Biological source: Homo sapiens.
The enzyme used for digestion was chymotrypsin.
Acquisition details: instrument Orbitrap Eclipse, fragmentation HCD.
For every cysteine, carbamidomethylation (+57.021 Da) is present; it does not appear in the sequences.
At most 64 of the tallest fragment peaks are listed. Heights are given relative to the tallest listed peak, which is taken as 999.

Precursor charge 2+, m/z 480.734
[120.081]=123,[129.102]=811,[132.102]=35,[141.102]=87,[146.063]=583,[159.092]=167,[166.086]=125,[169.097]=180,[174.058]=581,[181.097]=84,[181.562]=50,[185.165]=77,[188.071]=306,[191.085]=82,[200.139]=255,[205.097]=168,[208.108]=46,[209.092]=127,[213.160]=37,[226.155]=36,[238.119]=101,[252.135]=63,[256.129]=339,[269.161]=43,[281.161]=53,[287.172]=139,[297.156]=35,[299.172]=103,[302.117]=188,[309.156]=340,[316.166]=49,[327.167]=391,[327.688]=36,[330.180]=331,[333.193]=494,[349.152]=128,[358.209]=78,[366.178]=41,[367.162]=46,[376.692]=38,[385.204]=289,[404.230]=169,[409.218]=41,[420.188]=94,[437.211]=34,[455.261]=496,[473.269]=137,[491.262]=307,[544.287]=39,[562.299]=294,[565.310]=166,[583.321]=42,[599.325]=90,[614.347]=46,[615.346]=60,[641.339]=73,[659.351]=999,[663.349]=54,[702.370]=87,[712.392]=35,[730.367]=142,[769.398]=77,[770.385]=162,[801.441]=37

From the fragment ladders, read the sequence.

A neutral mass of 959.453 Da follows from the precursor at m/z 480.734 with charge 2+.

y ions in order from the C-terminus, measured from water plus a proton (19.018):
y1 205.097: +186.079 = W
y2 333.193: +128.096 = K
y3 404.230: +71.037 = A
y4 491.262: +87.032 = S
y5 562.299: +71.037 = A
y6 659.351: +97.052 = P
What remains between the final y ion and the whole peptide (MH+)? 301.11 = a gap, perhaps D + W

b ions in order from the N-terminus, measured from a proton (1.007):
b1 174.058: +173.051 = M with the terminal +42.01
b2 302.117: +128.059 = Q

Matched to (ac)-MQPASAKW, 959.453 Da calc.

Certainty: very high, 99%
Interpreted peaks:
659.35	y6
146.06	a1
174.06	b1
455.26	int. PASAK
333.19	y2
327.17	int. PASA
256.13	int. PAS
330.18	y6++
491.26	y4
562.30	y5
385.20	y7-H2O++
200.14	int. AK
302.12	b2
169.10	int. PA
404.23	y3
205.10	y1
159.09	imm W
770.39	y7-NH3
287.17	int. SAK
238.12	int. PAS-H2O
141.10	int. PA-CO
358.21	int. ASAK
769.40	y7-H2O
641.34	y6-H2O
316.17	y2-NH3
269.16	int. SAK-H2O
544.29	y5-H2O
297.16	int. QPA